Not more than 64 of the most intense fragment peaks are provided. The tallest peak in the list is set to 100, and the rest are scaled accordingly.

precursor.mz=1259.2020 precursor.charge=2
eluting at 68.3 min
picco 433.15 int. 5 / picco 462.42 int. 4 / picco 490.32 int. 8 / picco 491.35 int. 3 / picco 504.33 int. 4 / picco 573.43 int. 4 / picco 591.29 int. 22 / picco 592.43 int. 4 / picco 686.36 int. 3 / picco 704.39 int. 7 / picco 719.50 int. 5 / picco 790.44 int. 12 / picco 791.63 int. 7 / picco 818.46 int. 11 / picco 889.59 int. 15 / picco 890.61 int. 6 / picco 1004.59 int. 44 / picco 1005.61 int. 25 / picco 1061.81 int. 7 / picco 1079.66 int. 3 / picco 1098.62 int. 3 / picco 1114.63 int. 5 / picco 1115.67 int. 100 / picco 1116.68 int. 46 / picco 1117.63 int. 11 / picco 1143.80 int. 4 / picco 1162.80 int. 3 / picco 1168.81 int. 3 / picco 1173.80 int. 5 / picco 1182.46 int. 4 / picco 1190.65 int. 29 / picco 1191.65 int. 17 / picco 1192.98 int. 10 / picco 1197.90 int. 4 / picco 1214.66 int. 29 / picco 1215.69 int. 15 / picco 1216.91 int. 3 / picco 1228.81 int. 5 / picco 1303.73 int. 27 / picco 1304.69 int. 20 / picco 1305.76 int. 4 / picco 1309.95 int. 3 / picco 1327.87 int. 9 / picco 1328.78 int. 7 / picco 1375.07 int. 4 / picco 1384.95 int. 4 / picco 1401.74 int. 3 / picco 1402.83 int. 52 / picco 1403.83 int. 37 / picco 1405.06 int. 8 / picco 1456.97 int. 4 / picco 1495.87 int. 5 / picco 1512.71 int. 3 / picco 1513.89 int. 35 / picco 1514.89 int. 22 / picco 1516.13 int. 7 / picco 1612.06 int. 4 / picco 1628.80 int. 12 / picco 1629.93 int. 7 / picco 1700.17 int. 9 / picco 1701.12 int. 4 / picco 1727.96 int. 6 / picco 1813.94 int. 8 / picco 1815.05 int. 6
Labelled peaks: 504.33 -> y3; 719.50 -> y5; 790.44 -> y6; 1115.67 -> y9; 1214.66 -> y10; 1327.87 -> y11; 1456.97 -> y12; 1513.89 -> y13; 1813.94 -> y16; 490.32 -> b2; 704.39 -> b4; 818.46 -> b5; 1004.59 -> b7; 1190.65 -> b9; 1303.73 -> b10; 1402.83 -> b11; 1727.96 -> b14; 1098.62 -> y9-NH3; 1495.87 -> y13-H2O; 686.36 -> b4-H2O; 462.42 -> a2; 1162.80 -> a9; 591.29 -> y4 or b3; 889.59 -> y7 or b6; 1628.80 -> y14 or b13; 491.35 -> b2 isotope; 791.63 -> y6 isotope; 1005.61 -> b7 isotope; 1116.68 -> y9 isotope; 1191.65 -> b9 isotope; 1215.69 -> y10 isotope; 1304.69 -> b10 isotope; 1328.78 -> y11 isotope; 1403.83 -> b11 isotope; 1514.89 -> y13 isotope; 1815.05 -> y16 isotope
Proposed peptide: [TMT6plex]-LFTLNADGEIVPEVAQSAGK[TMT6plex] (secure)
Mods: a TMT 6/10/11-plex tag on the N-terminus and a TMT 6/10/11-plex tag on K20
Chemical formula: C107[13C]8H187N25[15N]2O35
Monoisotopic mass: 2516.3892 Da
Precursor error: +0.1 ppm
Backbone bonds with an ion: 11 of 19
Observed mass: 2516.389 Da
Order not fixed by the main ion series: L1-F2, T3-L4, A6-D7, P12-V14, Q16-S17, A18-K20

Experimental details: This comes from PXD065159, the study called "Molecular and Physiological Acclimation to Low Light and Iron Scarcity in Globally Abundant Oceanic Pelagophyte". This sample is of Pelagomonas calceolata origin. Sample details: strain: CCMP1756; material: cells; medium: Aquil synthetic seawater; mixed conditions: iron replete, deplete and resupply at high and low light, day and night, plus pooled reference; fraction: 3. The proteins underwent trypsin digestion. MS instrument: LTQ Orbitrap Velos | fragmentation: CID. The fragment scans are low resolution (about ±0.5 m/z).